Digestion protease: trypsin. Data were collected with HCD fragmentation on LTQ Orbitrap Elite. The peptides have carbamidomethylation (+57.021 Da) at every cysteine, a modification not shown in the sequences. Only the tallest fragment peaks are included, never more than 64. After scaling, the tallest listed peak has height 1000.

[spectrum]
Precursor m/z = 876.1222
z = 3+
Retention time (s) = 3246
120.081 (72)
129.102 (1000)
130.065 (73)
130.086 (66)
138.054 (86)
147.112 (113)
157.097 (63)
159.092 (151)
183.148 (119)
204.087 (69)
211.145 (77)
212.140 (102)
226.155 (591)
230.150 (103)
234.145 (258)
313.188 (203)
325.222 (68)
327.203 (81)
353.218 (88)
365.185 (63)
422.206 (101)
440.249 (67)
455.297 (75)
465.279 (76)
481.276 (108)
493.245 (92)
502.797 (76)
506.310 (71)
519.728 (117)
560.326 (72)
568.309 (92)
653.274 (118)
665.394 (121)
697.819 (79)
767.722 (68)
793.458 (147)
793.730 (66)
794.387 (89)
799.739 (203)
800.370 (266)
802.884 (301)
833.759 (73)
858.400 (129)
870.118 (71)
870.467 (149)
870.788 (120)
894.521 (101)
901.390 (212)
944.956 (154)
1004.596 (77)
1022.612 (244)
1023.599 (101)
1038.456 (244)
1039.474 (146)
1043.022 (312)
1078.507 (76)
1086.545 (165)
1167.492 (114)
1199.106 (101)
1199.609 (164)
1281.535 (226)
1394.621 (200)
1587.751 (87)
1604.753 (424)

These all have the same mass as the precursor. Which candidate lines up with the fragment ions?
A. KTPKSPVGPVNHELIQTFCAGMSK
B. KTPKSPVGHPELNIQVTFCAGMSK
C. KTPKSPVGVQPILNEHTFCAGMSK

KTPKSPVGVQPILNEHTFCAGMSK, listed as C. b and y ions matched to peaks: 14 for A, 14 for B and 23 for C.

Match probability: 0.99
Matched peaks: 120.081 -> immonium F, 129.102 -> y1-18, 130.086 -> y1-17, 147.112 -> y1, 157.097 -> int(VG), 183.148 -> int(PI-28), 211.145 -> int(PI), 212.140 -> b2-18, 226.155 -> int(PK), 230.150 -> b2, 234.145 -> y2, 313.188 -> int(PKS), 327.203 -> b3, 353.218 -> int(PVGV), 365.185 -> y3, 422.206 -> y4, 455.297 -> b4, 481.276 -> int(PVGVQ), 493.245 -> y5, 502.797 -> b10-18^2+, 519.728 -> y9^2+, 560.326 -> b11^2+, 653.274 -> y6, 697.819 -> y12^2+, 799.739 -> y22^3+, 802.884 -> y14^2+, 858.400 -> y15-17^2+, 870.118 -> prec-18^3+, 901.390 -> y8, 944.956 -> y17^2+, 1004.596 -> b10-18, 1038.456 -> y9, 1043.022 -> y19^2+, 1086.545 -> y20^2+, 1167.492 -> y10, 1199.106 -> y22^2+, 1199.609 -> y22^2+ M+1, 1281.535 -> y11, 1394.621 -> y12, 1604.753 -> y14